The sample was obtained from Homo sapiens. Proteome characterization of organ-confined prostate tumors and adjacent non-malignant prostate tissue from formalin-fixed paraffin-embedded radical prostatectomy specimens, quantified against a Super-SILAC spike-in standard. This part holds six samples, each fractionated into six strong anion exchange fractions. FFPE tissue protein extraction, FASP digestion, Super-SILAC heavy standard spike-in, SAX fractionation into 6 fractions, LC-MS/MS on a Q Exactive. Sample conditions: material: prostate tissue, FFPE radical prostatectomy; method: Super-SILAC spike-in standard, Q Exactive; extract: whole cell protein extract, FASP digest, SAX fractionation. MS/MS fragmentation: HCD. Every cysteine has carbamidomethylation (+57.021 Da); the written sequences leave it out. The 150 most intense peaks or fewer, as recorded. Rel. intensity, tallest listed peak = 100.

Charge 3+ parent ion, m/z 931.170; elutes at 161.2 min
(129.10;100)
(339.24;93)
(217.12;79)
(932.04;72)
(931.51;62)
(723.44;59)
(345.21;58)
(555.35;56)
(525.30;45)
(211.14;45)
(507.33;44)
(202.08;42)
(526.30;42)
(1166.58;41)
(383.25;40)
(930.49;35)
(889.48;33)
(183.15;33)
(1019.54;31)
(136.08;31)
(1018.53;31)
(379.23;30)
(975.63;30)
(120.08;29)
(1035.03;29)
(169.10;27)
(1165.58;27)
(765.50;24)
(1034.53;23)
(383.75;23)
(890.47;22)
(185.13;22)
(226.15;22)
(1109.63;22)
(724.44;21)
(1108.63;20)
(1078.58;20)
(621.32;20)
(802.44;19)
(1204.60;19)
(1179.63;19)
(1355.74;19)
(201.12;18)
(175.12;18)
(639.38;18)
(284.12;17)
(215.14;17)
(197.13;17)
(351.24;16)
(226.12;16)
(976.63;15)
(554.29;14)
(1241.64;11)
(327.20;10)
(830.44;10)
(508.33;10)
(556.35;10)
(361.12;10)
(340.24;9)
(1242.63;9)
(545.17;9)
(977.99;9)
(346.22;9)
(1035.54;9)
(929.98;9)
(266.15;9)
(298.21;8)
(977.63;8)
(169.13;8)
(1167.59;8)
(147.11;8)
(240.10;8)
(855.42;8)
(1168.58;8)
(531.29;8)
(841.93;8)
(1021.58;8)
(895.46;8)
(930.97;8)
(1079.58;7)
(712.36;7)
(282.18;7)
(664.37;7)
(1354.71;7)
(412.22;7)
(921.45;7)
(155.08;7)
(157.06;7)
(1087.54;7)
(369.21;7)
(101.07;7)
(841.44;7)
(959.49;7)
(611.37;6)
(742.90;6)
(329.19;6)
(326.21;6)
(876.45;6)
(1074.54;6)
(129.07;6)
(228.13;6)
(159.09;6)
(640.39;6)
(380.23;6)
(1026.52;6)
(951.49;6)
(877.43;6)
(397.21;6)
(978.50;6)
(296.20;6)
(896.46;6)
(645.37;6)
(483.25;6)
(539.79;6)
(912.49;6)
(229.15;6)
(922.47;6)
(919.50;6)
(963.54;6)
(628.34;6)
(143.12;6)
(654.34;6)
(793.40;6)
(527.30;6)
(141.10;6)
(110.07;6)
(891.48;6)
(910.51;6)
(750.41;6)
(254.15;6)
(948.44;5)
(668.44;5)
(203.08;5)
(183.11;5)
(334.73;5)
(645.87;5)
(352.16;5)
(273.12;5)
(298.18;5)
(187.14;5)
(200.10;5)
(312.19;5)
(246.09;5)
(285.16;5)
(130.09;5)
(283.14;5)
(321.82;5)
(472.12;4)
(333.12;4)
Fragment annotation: [(217.12, "y2"), (345.21, "y3"), (555.35, "y5"), (723.44, "y7"), (1021.58, "y10"), (1108.63, "y11"), (226.15, "b2"), (412.22, "b4"), (525.30, "b5"), (750.41, "b7"), (1078.58, "b11"), (539.79, "b11^2"), (1241.64, "b12"), (621.32, "b12^2"), (1354.71, "b13"), (841.93, "b16^2"), (977.99, "b19^2"), (1034.53, "b20^2"), (327.20, "y3-H2O"), (645.37, "y13-H2O^2"), (254.15, "b5-H2O^2"), (876.45, "b9-H2O"), (877.43, "b9-NH3"), (531.29, "b11-NH3^2"), (1074.54, "b21-NH3^2"), (266.15, "internal PAP"), (273.12, "internal QGS"), (282.18, "internal IPA"), (283.14, "internal PQG"), (284.12, "internal PAD"), (339.24, "internal PLK"), (397.21, "internal PADI"), (483.25, "internal PQGSL"), (554.29, "internal PQGSLA"), (101.07, "Q immonium"), (136.08, "Y immonium"), (340.24, "internal PLK 13C"), (346.22, "y3 13C"), (556.35, "y5 13C"), (724.44, "y7 13C"), (1035.03, "b20^2 13C"), (1035.54, "b20^2 13C2"), (1079.58, "b11 13C"), (1109.63, "y11 13C")]
Best hit: KPADIPQGSLAYLEQASANIPAPLKPT as its M+1 isotope
Estimated probability: 0.85
Modifications: none
Chemical formula: C126H204N32O39
Theoretical neutral mass: 2789.4963 Da
Protein match: Mediator of RNA polymerase II transcription subunit 28 (MED28, Q9H204)
Position in protein: 152-178